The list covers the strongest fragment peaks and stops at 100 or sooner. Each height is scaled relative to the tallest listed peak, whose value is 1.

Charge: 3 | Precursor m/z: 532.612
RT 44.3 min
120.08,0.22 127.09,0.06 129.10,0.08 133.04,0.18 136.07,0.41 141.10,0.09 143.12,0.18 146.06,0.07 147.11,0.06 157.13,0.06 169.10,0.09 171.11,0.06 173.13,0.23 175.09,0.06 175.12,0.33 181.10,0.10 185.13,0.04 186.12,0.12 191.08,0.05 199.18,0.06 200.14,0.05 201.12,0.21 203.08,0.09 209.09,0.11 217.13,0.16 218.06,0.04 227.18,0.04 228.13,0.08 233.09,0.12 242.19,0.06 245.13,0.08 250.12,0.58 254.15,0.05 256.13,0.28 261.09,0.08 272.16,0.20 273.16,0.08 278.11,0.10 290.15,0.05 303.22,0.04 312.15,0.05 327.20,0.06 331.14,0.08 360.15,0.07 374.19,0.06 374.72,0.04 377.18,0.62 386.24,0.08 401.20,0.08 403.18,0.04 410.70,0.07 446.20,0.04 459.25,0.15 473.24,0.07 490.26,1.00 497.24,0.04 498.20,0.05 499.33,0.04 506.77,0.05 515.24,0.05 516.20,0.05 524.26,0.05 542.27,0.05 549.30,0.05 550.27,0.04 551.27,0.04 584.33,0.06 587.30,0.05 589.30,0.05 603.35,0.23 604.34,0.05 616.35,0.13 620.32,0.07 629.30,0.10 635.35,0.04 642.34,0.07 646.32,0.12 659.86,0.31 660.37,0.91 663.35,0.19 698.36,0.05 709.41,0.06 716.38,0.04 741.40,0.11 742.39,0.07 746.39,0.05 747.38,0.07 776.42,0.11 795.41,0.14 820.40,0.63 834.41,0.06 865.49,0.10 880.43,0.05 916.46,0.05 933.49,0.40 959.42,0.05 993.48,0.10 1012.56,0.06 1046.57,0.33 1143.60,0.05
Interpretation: NYSK(cam)LLC(cam)GLLSDR
Assignment confidence: 0.90
Chemical formula: C68H114N20O22S
Calculated mass: 1594.8137 Da
Explained intensity: 65%
Bonds covered: 12 of 12
Protein's organism: Mus musculus
Precursor neutral mass: 1594.814 Da
Order not shown by the fragments: none
Fragment annotation: immonium C(cam) (133.04), immonium Y (136.07), int(GL-28) (143.12), int(GL) (171.11), int(LS-28) (173.13), y1 (175.12), int(LL-28) (199.18), int(LS) (201.12), int(C(cam)G) (218.06), int(LL) (227.18), a2 (250.12), b2-17 (261.09), int(SK(cam)) (273.16), b2 (278.11), y2 (290.15), int(LC(cam)G) (331.14), y3-17 (360.15), y3 (377.18), int(SK(cam)L) (386.24), y7^2 (410.70), y4-17 (473.24), y4 (490.26), b8^2 (497.24), int(SK(cam)LL) (499.33), int(YSK(cam)L) (549.30), b4 (550.27), y5 (603.35), y10^2 (616.35), a5 (635.35), b5-17 (646.32), y11^2 (659.86), y6 (660.37), b5 (663.35), y12^2 (741.40), b6 (776.42), y7 (820.40), y8-17 (916.46), y8 (933.49), b8 (993.48), y9 (1046.57)

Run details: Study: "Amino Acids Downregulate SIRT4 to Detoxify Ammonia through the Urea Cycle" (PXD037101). The sample comes from Mus musculus. Sample details: material: liver; extract: carbamyl-lysine peptide immunoenrichment. Digested with trypsin. How were the spectra acquired? On Orbitrap Fusion Lumos, using HCD.